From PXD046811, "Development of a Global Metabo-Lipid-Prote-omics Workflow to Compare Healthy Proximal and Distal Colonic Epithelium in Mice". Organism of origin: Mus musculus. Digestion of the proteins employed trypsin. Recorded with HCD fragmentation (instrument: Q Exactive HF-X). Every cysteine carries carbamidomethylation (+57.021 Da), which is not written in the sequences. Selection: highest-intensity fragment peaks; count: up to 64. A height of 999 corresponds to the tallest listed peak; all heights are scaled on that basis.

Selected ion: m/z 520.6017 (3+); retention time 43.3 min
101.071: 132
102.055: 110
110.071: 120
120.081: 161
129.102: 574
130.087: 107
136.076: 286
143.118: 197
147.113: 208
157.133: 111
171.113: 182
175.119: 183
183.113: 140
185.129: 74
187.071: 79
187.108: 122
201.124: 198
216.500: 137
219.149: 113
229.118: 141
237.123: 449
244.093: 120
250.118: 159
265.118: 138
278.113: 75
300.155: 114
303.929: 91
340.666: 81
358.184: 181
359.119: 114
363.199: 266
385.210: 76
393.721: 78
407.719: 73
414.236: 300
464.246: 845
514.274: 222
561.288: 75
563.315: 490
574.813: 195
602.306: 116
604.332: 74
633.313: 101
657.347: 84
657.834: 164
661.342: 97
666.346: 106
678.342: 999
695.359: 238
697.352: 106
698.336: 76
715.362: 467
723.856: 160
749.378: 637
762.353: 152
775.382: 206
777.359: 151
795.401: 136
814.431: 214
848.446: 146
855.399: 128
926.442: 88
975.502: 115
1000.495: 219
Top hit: LDQDINATKADVEK (prob. 90%)
PTMs: none; Monoisotopic mass: 1558.7839 Da; Precursor mass error: -0.4 ppm; Backbone bonds with an ion: 6 of 13; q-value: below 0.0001; Protein match: Cdc42-interacting protein 4 (Trip10, Q8CJ53); Position in protein: 158-171; Species: Mus musculus; Measured neutral mass: 1558.783 Da
Identified fragments: 147.113 (y1 +K) | 561.288 (y5) | 975.502 (y9) | 602.306 (y11++ +DI) | 666.346 (y12++ +Q) | 723.856 (y13++ +D) | 229.118 (b2 +LD) | 129.102 (y1-H2O) | 130.087 (y1-NH3) | 657.347 (y12-H2O++) | 657.834 (y12-NH3++) | 698.336 (b13-H2O++) | 201.124 (a2) | 101.071 (Imm-Q) | 102.055 (Imm-E)